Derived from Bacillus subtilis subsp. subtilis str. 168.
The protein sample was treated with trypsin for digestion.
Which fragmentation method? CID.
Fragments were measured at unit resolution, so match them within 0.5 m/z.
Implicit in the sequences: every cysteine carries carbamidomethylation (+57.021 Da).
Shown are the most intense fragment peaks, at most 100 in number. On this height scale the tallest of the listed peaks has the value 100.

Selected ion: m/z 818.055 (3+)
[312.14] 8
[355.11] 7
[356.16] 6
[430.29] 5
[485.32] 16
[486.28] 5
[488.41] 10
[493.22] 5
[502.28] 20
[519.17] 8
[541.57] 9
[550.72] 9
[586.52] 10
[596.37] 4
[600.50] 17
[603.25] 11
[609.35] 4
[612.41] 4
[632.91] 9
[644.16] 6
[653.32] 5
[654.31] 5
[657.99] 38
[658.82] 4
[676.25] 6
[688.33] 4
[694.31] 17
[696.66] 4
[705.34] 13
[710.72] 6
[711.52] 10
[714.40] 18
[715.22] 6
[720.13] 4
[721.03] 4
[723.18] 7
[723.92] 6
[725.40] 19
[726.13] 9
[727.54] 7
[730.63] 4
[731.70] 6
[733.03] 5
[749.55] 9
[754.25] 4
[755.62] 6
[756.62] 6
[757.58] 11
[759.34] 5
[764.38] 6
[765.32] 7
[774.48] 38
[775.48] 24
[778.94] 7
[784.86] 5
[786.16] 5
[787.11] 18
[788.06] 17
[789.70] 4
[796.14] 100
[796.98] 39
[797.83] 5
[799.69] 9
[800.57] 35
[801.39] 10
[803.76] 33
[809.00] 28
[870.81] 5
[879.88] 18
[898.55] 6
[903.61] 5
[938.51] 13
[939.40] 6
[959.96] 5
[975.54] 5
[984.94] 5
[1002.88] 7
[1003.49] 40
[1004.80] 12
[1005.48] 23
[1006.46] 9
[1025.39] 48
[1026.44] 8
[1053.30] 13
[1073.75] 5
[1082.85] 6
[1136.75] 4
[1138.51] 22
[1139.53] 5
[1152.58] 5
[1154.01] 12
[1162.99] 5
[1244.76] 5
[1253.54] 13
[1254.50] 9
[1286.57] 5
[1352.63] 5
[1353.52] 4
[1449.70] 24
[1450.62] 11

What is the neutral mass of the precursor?
(m/z − 1.00728) × 3 = 2451.143 Da.

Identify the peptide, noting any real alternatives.
1. RISKPEEYPVDLSEDCWSNK (prob. 0.99)

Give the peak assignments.
b4 485.32
b4 isotope 486.28
b8^2 502.28
b9^2 550.72
b10^2 600.50
b11^2 657.99
y5-H2O 676.25
y5 694.31
b6 711.52
b12^2 714.40
y12^2 725.40
b15^2 879.88
y7 938.51
y7 isotope 939.40
b16^2 959.96
b8 1003.49
y8 1025.39
y8 isotope 1026.44
b17^2 1053.30
y9 1138.51
b19^2 1154.01
y10 1253.54
y10 isotope 1254.50
y11 1352.63
y11 isotope 1353.52
y12 1449.70
y12 isotope 1450.62

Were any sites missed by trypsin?
missed=1; after R1.

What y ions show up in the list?
y5, y7, y8, y9, y10, y11 and y12.

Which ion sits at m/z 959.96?
For m/z 959.96, the assignment is b16^2: the first 16 residues (RISKPEEYPVDLSEDC), charge 2+.

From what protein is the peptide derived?
Nicotinate phosphoribosyltransferase (pncB, O32090), residues 453 to 472.